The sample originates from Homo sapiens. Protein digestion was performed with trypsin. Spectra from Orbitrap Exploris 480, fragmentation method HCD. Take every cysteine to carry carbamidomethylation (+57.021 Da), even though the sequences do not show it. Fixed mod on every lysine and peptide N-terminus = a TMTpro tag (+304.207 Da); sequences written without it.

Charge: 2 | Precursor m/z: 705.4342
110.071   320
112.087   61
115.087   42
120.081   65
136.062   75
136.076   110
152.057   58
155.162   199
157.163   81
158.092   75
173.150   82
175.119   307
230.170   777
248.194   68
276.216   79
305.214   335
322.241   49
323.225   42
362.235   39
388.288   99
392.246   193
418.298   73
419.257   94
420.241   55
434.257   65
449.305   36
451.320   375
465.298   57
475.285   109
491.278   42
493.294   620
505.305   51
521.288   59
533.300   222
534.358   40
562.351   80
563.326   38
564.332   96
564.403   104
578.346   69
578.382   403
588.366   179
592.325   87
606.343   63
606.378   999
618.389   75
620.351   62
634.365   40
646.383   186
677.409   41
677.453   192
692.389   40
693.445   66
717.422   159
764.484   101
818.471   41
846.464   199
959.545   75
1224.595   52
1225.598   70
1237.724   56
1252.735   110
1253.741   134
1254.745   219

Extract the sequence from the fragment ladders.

With m/z 705.4342 and charge 2+, the precursor has a neutral mass of 1408.854 Da.

y series read C-terminus first; origin at water plus a proton (19.018):
y1 451.320: +432.302 = K(+304.21)
y2 564.403: +113.083 = L/I
y3 693.445: +129.042 = E
y4 764.484: +71.039 = A
From the last y ion up to MH+: 645.38 = an unresolved gap

b ladder from the N-terminus, baseline proton = 1.007:
b1 419.257: +418.250 = N with the terminal +304.21
b2 533.300: +114.043 = N
b3 646.383: +113.083 = L/I
b4 717.422: +71.039 = A
b5 846.464: +129.042 = E
b6 959.545: +113.081 = L/I
Mass difference, last b ion to MH+ minus H2O: 432.31 = K(+304.21)

NNIAEIK, calculated mass 1408.854 Da, is the peptide that was matched. Note that the steps do not separate L from I.

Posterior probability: 99%
Fragment assignments:
* 451.320 = y1 +K
* 564.403 = y2 +I
* 693.445 = y3 +E
* 764.484 = y4 +A
* 419.257 = b1 +N
* 533.300 = b2 +N
* 646.383 = b3 +I
* 717.422 = b4 +A
* 846.464 = b5 +E
* 959.545 = b6 +I
* 505.305 = a2
* 618.389 = a3
* 818.471 = a5
* 305.214 = intact tag